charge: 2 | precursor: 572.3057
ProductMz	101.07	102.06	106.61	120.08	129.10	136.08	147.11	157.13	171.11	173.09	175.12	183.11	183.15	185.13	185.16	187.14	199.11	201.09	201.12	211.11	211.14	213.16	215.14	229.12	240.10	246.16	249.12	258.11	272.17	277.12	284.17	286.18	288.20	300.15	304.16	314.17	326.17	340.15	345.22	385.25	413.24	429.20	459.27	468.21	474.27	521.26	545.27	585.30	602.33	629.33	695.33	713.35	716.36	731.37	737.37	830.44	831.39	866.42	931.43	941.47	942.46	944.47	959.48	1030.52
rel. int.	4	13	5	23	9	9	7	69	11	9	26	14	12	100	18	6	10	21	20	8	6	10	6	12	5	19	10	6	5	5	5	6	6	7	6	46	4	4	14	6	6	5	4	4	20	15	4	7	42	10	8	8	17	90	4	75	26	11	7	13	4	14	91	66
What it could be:
#1 IAEVEQEVAR (0.99)
Chemical formula: C48H82N14O18 | Mass error: +3.2 ppm | Share of listed intensity explained: 73% | Backbone bonds with an ion: 9 of 9 | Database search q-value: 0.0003 | Source protein: Hemimethylated DNA-binding domain-containing protein (AXG93_436s1180, A0A176VCJ2) | Order not fixed by the main ion series: none
Ions assigned:
- 185.13: b2+
- 959.48: y8+
- 731.37: y6+
- 830.44: y7+
- 157.13: a2+
- 1030.52: y9+
- 314.17: b3+
- 602.33: y5+
- 175.12: y1+
- 201.09: internal AE
- 474.27: y4+
- 201.12: internal EV-CO
- 246.16: y2+
- 345.22: y3+
- 102.06: immonium E
- 941.47: y8-H2O+
- 229.12: internal EV
- 171.11: internal VA
- 173.09: internal AE-CO
- 211.11: internal EV-H2O
- 713.35: y6-H2O+
- 585.30: y5-NH3+
- 300.15: internal AEV
- 385.25: a4+
- 258.11: internal EQ
- 286.18: a3+
- 413.24: b4+
- 240.10: internal EQ-H2O
- 429.20: internal AEVE
- 101.07: immonium Q
- 942.46: y8-NH3+

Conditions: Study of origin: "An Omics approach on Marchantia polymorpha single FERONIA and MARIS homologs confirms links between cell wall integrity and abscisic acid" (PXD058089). The sample was obtained from Marchantia polymorpha. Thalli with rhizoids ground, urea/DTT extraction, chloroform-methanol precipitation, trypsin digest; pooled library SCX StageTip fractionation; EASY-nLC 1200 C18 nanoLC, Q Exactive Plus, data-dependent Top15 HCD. Recorded for this sample: run type: fraction series; material: thallus with rhizoids; pooled conditions: Tak-1, Tak-2, Mpfer-1, Mpmri-1; extract: strong cation exchange fractionation; fraction: SCX fraction 5. The proteins were cleaved with trypsin. Mass spectrometer: Q Exactive Plus. Fragmentation method: HCD.